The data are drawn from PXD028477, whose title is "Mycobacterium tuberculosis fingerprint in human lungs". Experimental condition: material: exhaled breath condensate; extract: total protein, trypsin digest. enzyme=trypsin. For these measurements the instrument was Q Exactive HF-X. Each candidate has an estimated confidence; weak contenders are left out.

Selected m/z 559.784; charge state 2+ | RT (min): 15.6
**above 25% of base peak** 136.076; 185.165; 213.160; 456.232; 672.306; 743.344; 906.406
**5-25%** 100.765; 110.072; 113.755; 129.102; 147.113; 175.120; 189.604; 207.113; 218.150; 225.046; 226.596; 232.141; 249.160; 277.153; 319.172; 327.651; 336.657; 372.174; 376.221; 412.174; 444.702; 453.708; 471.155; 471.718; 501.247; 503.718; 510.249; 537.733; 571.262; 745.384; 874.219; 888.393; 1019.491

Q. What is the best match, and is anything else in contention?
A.
- VLYATDHSGR (prob. 99%)

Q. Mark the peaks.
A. {"906.406": "y(8)", "185.165": "a(2)", "743.344": "y(7)", "136.076": "Imm-Y", "456.232": "y(4)", "213.160": "b(2)", "672.306": "y(6)", "453.708": "y(8)^2", "510.249": "y(9)^2", "175.120": "y(1)", "336.657": "y(6)^2", "372.174": "y(7)^2", "110.072": "Imm-H", "1019.491": "y(9)", "571.262": "y(5)", "888.393": "y(8)-H2O", "319.172": "y(3)", "232.141": "y(2)", "249.160": "internal LY-CO", "376.221": "b(3)", "327.651": "y(6)-H2O^2", "277.153": "internal LY", "501.247": "y(9)-H2O^2", "444.702": "y(8)-H2O^2"}